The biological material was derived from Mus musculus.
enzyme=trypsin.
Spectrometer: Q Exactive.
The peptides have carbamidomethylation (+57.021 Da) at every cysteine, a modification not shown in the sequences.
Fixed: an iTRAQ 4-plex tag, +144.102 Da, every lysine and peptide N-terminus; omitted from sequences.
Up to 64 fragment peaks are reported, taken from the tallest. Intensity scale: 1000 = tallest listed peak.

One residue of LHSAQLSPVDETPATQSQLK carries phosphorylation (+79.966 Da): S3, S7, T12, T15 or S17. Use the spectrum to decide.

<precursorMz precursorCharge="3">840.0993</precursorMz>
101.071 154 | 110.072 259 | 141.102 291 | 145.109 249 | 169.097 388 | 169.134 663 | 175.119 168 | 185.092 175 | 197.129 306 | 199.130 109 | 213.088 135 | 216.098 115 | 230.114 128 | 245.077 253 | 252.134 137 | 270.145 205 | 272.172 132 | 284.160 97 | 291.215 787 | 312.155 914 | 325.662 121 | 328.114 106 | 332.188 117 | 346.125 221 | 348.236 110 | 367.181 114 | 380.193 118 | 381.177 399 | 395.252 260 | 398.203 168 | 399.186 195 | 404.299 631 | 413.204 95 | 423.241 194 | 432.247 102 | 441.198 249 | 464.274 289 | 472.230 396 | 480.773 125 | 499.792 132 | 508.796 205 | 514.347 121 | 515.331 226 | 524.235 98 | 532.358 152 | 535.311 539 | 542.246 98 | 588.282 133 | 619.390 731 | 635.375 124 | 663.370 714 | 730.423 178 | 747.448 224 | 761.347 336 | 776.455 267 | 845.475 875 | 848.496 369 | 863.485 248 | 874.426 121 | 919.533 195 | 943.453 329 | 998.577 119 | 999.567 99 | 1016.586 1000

The site of modification is S3; the peptide is LHS[Phospho]AQLSPVDETPATQSQLK. Judged by b5++ at 381.177, b5 at 761.347 and b6 at 874.426, the fit is to S3 and not to S7. Judged by b5++ at 381.177, b5 at 761.347 and b6 at 874.426, the fit is to S3 and not to T12. The ion evidence from b5++ at 381.177, y6 at 848.496 and y8 at 1016.586 matches a modified S3 and not a modification on T15.

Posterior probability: 0.99
Annotation: 291.215 (y1), 404.299 (y2), 532.358 (y3), 619.390 (y4), 747.448 (y5), 848.496 (y6), 919.533 (y7), 1016.586 (y8), 508.796 (y8++), 395.252 (b2), 761.347 (b5), 381.177 (b5++), 874.426 (b6), 514.347 (y3-H2O), 515.331 (y3-NH3), 730.423 (y5-NH3), 998.577 (y8-H2O), 999.567 (y8-NH3), 499.792 (y8-H2O++), 464.274 (b3-H3PO4), 535.311 (b4-H3PO4), 663.370 (b5-H3PO4), 332.188 (b5-H3PO4++), 776.455 (b6-H3PO4), 863.485 (b7-H3PO4), 943.453 (b7-H2O), 432.247 (b7-H3PO4++), 472.230 (b7-H2O++), 480.773 (b8-H3PO4++), 141.102 (internal PA-CO), 169.097 (internal PA), 169.134 (internal PV-CO), 185.092 (internal SP), 197.129 (internal PV), 216.098 (internal QS), 230.114 (internal TQ), 245.077 (internal DE), 252.134 (internal TPA-H2O), 270.145 (internal TPA), 284.160 (internal SPV), 312.155 (internal PVD), 328.114 (internal DET-H2O), 346.125 (internal DET), 398.203 (internal PATQ), 399.186 (internal SPVD), 441.198 (internal PVDE), 542.246 (internal PVDET), 101.071 (Q immonium), 110.072 (H immonium), 145.109 (cleaved tag)